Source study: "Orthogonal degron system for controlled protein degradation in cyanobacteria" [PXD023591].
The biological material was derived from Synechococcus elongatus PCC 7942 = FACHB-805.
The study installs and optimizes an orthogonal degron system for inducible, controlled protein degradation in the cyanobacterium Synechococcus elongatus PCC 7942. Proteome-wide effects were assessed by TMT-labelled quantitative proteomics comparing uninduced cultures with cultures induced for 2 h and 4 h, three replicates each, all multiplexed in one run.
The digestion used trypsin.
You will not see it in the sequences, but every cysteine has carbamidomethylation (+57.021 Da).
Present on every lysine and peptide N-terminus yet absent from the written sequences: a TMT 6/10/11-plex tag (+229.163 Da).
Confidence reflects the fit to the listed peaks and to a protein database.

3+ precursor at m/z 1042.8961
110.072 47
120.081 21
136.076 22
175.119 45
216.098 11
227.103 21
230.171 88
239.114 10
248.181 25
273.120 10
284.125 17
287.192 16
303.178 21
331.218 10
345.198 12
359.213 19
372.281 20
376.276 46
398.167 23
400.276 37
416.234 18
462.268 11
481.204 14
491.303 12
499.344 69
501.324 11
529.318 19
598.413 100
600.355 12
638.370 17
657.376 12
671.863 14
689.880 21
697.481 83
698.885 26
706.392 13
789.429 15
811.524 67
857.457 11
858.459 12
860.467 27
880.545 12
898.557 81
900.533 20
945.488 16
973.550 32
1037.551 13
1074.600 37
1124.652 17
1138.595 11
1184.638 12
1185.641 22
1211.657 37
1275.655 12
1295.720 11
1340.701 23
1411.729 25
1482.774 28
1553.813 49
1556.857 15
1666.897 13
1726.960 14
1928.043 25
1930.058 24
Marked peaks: 175.119 = y1; 462.268 = y4; 706.392 = y6; 1037.551 = y9; 1138.595 = y10; 1275.655 = y11; 287.192 = b1; 400.276 = b2; 499.344 = b3; 598.413 = b4; 697.481 = b5; 811.524 = b6; 898.557 = b7; 1124.652 = b9; 1295.720 = b11; 789.429 = y7-CH4SO; 860.467 = y8-CH4SO; 973.550 = y9-CH4SO; 1074.600 = y10-CH4SO; 1211.657 = y11-CH4SO; 1340.701 = y12-CH4SO; 1482.774 = y14-CH4SO; 1553.813 = y15-CH4SO; 1666.897 = y16-CH4SO; 1411.729 = y27-H2O^2; 880.545 = b7-H2O; 372.281 = a2; 216.098 = internal NT; 227.103 = internal PE; 239.114 = internal HT; 273.120 = internal GNT; 284.125 = internal PEG; 398.167 = internal PEGN; 110.072 = imm(H); 230.171 = whole tag
Leading candidate: GIVVVNSPEGNTIAAAEHTLAM(+15.99)MLSLSR, high
Mods: oxidation on M22
Elemental formula: C131[13C]4H229N36[15N]O43S2
Calculated mass: 3125.6416 Da
Bond coverage: 15 of 27
Taxon: Synechococcus elongatus
Order not shown by the fragments: P8-E9, G10-N11, T12-E17, L20-M22, M23-L24, S25-S27
Apparently also in the isolation window: EGLAEQVLDILQLEQR [z=2] - 303.178 = y2; 416.234 = b2; 529.318 = b3; 600.355 = b4; 857.457 = b6; 1184.638 = b9